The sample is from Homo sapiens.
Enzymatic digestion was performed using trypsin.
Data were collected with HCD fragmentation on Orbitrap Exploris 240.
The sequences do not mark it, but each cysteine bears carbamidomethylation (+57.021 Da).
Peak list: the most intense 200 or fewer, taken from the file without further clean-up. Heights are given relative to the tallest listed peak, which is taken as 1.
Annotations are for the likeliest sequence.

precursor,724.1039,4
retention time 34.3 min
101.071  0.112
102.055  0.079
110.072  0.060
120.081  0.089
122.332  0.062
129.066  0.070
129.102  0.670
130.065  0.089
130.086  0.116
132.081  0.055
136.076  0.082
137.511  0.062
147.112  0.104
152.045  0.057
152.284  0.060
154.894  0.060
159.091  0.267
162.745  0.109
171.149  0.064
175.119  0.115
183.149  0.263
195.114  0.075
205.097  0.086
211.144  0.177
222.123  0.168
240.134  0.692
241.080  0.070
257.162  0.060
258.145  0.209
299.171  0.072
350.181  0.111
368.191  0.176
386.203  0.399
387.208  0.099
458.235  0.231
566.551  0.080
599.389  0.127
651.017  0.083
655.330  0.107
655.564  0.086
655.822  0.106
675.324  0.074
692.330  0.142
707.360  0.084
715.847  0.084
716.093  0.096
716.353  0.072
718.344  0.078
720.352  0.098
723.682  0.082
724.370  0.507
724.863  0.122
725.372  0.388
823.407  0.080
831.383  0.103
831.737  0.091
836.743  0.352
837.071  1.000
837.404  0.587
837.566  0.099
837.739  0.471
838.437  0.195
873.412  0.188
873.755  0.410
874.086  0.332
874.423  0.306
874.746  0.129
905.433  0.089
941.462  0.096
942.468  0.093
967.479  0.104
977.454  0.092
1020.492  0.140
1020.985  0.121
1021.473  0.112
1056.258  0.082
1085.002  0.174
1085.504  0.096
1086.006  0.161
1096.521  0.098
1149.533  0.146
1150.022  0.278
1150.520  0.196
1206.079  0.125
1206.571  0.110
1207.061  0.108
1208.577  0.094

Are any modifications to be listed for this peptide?
No, nothing to report.

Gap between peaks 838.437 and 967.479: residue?
Gap of 129.042 observed, consistent with residue mass 129.043 for glutamate (E).

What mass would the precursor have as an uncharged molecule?
The m/z less the proton mass (1.00728), all multiplied by 4, is 2892.386 Da.

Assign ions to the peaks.
147.112 is y1, 838.437 is y7, 967.479 is y8, 1096.521 is y9, 692.330 is y11 2+, 1020.492 is y18 2+, 1085.002 is y19 2+, 1149.533 is y20 2+, 1206.079 is y21 2+, 836.743 is y22 3+, 258.145 is b2, 386.203 is b3, 941.462 is b8, 129.102 is y1-H2O, 130.086 is y1-NH3, 240.134 is b2-H2O, 368.191 is b3-H2O, 707.360 is b6-H2O, 655.330 is b12-NH3 2+, 102.055 is a1, 101.071 is imm Q, 136.076 is imm Y, 159.091 is imm W, 387.208 is b3 isotope, 837.071 is y22 3+ isotope, 837.404 is y22 3+ 2nd isotope, 837.739 is y22 3+ 3rd isotope, 942.468 is b8 isotope, 1020.985 is y18 2+ isotope, 1085.504 is y19 2+ isotope, 1086.006 is y19 2+ 2nd isotope, 1206.571 is y21 2+ isotope

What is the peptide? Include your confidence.
EKQPLEESASRAPSTWEESGLRYDK
How sure: 99%

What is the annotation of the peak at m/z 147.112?
At m/z 147.112: y1, corresponding to the last residue (K), charge 1+.

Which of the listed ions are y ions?
y1, y7, y8, y9, y11, y18, y19, y20, y21 and y22.